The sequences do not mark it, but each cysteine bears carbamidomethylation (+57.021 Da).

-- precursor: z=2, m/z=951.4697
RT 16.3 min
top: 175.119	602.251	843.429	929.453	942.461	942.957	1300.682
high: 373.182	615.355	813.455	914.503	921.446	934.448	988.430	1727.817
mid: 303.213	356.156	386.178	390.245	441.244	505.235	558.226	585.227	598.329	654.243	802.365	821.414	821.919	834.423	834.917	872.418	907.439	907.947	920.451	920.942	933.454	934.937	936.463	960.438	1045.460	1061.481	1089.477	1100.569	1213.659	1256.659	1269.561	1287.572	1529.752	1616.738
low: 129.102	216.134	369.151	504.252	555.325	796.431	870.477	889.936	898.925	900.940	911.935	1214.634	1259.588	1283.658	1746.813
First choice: TDRGGDSIGETPTPGASKR
Assignment confidence: 0.99
PTMs: none | Elemental formula: C76H128N26O31 | Error: +0.5 ppm | Explained intensity: 74% | Organism: Homo sapiens | Measured neutral mass: 1900.925 Da | Order not fixed by the main ion series: G4-D6, G9-E10, P12-T13, P14-A16
Annotated peaks: {"y_1": 175.119, "SK internal": 216.134, "y_2": 303.213, "b_3-NH3": 356.156, "b_3": 373.182, "DRGG internal": 386.178, "y_3": 390.245, "PGASK internal": 441.244, "b_6-NH3": 585.227, "y_6-NH3": 598.329, "b_6": 602.251, "y_6": 615.355, "y_8-NH3": 796.431, "b_8": 802.365, "y_8": 813.455, "y_17-H2O++": 834.423, "y_17-NH3++": 834.917, "y_17++": 843.429, "y_18++": 900.940, "y_9": 914.503, "precursor-H2O++": 942.461, "precursor-NH3++": 942.957, "a_10": 960.438, "b_10": 988.430, "a_11": 1061.481, "b_11": 1089.477, "y_11": 1100.569, "y_12": 1213.659, "a_13": 1259.588, "b_13-H2O": 1269.561, "y_13-NH3": 1283.658, "b_13": 1287.572, "y_13": 1300.682, "y_16": 1529.752, "b_18": 1727.817}

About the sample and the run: Sample from Homo sapiens. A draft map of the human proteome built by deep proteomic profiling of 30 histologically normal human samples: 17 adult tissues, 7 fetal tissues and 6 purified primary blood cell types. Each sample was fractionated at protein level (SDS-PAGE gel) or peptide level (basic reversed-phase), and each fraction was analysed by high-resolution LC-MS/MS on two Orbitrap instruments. Proteins were digested with trypsin. Fragmentation type: HCD.